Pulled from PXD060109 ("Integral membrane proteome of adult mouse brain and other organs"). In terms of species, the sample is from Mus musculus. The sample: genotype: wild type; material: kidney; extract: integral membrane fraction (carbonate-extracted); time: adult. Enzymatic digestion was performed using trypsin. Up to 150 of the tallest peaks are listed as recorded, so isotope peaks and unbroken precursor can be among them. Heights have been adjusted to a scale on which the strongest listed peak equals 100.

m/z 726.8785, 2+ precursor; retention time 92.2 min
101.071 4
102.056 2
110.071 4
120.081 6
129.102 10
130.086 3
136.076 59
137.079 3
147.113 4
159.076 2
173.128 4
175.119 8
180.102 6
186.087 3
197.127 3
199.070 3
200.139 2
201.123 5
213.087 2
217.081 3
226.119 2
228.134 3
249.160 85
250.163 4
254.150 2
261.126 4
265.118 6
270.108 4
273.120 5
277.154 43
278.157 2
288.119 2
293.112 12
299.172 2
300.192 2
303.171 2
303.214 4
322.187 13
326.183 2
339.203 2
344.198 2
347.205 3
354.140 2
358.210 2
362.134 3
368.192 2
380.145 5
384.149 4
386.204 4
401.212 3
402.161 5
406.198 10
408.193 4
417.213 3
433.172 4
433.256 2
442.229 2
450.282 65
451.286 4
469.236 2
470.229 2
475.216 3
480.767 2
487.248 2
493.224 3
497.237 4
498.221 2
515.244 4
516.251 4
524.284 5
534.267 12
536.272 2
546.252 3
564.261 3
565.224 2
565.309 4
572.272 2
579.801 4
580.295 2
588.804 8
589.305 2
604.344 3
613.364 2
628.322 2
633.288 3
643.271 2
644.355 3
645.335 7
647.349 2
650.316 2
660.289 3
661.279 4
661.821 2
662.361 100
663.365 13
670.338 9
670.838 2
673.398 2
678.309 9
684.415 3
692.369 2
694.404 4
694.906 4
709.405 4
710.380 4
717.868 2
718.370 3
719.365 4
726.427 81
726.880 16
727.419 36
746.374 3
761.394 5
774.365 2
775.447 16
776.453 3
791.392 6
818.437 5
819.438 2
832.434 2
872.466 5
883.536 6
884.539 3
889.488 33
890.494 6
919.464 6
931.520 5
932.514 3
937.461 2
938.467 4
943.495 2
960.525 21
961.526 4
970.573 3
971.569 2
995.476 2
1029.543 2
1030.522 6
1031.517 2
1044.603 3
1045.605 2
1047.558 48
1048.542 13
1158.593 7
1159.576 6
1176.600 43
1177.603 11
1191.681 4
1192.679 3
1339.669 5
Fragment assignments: 147.113 y1 +K, 303.214 y2 +R, 450.282 y3 +F, 565.309 y4 +D, 662.361 y5 +P, 775.447 y6 +I, 889.488 y7 +N, 960.525 y8 +A, 480.767 y8(2+), 1047.558 y9 +S, 524.284 y9(2+), 1176.600 y10 +E, 588.804 y10(2+), 1339.669 y11 +Y, 670.338 y11(2+), 277.154 b2 +LY, 406.198 b3 +E, 493.224 b4 +S, 564.261 b5 +A, 678.309 b6 +N, 791.392 b7 +I, 129.102 y1-18, 130.086 y1-17, 433.256 y3-17, 644.355 y5-18, 645.335 y5-17, 872.466 y7-17, 943.495 y8-17, 1029.543 y9-18, 1030.522 y9-17, 1158.593 y10-18, 1159.576 y10-17, 579.801 y10-18(2+), 580.295 y10-17(2+), 661.821 y11-17(2+), 475.216 b4-18, 546.252 b5-18, 661.279 b6-17, 774.365 b7-17, 249.160 a2, 536.272 a5, 650.316 a6, 717.868 prec-18(2+), 718.370 prec-17(2+), 726.880 prec(2+), 159.076 internal SA, 186.087 internal AN, 199.070 internal ES-18, 200.139 internal NI-28, 213.087 internal PD, 217.081 internal ES, 228.134 internal NI, 265.118 internal YE-28, 270.108 internal ESA-18, 273.120 internal SAN, 288.119 internal ESA, 293.112 internal YE, 299.172 internal ANI, 362.134 internal YES-18, 380.145 internal YES, 386.204 internal SANI, 402.161 internal ESAN, 102.056 E immonium, 120.081 F immonium, 136.076 Y immonium, 137.079 Y immonium iso1, 250.163 a2 iso1, 278.157 b2 iso1, 451.286 y3 iso1, 589.305 y10(2+) iso1, 663.365 y5 iso1, 670.838 y11(2+) iso1, 776.453 y6 iso1, 890.494 y7 iso1, 961.526 y8 iso1, 1031.517 y9-17 iso1, 1177.603 y10 iso1
Best candidate: LYESANIPDFRK
Confidence: very high, 99%
Other candidates: none
Mods: none
Explained intensity: 69%
Backbone bonds with an ion: 11 of 11
Order taken from the database: none